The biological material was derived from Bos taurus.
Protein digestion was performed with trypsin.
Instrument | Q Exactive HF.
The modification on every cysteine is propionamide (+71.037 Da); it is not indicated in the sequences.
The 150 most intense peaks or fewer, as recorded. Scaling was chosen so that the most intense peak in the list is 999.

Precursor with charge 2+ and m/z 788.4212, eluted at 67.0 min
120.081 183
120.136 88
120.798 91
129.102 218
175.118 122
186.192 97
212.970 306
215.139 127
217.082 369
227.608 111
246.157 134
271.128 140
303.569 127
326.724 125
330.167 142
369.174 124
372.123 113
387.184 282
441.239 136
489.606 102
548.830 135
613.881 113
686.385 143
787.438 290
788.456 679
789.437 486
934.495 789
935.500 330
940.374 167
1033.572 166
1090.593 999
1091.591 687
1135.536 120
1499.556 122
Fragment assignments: 120.08 -> immonium F, 175.12 -> y1, 215.14 -> int. TI, 217.08 -> b2, 246.16 -> y2, 330.17 -> b3, 369.17 -> b4-H2O, 387.18 -> b4, 441.24 -> int. PTIE, 686.39 -> y6, 934.50 -> y8, 935.50 -> y8 isotope, 1033.57 -> y9, 1090.59 -> y10, 1091.59 -> y10 isotope
Peptide: SELGVGVFTPTIEAR (confident)
Modified residues: none; Formula: C70H114N18O23; Calculated mass: 1574.8304 Da; Precursor error: -1.6 ppm; Share of listed intensity explained: 57%; Observed mass: 1574.828 Da